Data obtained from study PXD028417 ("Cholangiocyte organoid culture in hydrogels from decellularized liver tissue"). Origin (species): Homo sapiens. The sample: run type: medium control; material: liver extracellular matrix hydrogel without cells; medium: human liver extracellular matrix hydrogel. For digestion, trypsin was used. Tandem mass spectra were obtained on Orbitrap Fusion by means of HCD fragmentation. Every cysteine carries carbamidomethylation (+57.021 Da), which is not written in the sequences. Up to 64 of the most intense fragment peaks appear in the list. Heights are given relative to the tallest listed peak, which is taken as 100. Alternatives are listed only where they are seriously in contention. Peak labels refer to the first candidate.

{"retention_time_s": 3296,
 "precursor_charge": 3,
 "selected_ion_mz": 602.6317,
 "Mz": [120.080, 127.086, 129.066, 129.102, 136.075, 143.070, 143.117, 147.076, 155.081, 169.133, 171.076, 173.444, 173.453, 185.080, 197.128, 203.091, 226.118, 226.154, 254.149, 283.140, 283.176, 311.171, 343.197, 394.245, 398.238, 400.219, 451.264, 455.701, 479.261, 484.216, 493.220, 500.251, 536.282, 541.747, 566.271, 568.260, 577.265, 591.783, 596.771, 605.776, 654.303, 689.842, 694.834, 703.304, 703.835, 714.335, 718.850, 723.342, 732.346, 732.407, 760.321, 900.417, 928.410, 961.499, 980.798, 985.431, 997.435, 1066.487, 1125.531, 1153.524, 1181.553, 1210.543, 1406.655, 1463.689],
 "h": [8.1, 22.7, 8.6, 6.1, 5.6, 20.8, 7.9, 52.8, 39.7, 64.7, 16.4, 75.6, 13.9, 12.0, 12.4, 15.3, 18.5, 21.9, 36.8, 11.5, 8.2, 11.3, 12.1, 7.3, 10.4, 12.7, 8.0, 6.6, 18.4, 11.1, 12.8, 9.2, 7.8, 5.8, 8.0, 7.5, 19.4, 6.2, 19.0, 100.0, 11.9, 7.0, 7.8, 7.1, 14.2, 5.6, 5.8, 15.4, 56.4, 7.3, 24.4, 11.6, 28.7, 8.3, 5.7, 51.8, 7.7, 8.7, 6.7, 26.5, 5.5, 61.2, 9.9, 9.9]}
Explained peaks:
147.076: y2
343.197: y4
400.219: y5
703.304: b7
760.321: b8
928.410: b10
985.431: b11
493.220: b11(2+)
541.747: b12(2+)
1153.524: b13
577.265: b13(2+)
1210.543: b14
605.776: b14(2+)
654.303: b15(2+)
1406.655: b16
703.835: b16(2+)
1463.689: b17
732.346: b17(2+)
129.066: y2-18
455.701: b10-18(2+)
484.216: b11-18(2+)
568.260: b13-18(2+)
596.771: b14-18(2+)
694.834: b16-18(2+)
723.342: b17-18(2+)
900.417: a10
1125.531: a13
127.086: int(GP-28)
155.081: int(GP)
169.133: int(PV-28)
197.128: int(PV)
226.118: int(GPA)
254.149: int(GPV)
283.140: int(GPAG)
311.171: int(GPVG)
479.261: int(PAGPVG)
Peptide: SGDRGETGPAGPAGPVGPVGA
Reliability: 0.99
Calculated mass: 1804.8704 Da | Precursor error: +1.6 ppm | Matched intensity: 72% | Cleavages seen: 11 of 20 | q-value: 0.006 | Source protein: Collagen alpha-1(I) chain (COL1A1, P02452) | Location: 1063-1083 | Observed mass: 1804.873 Da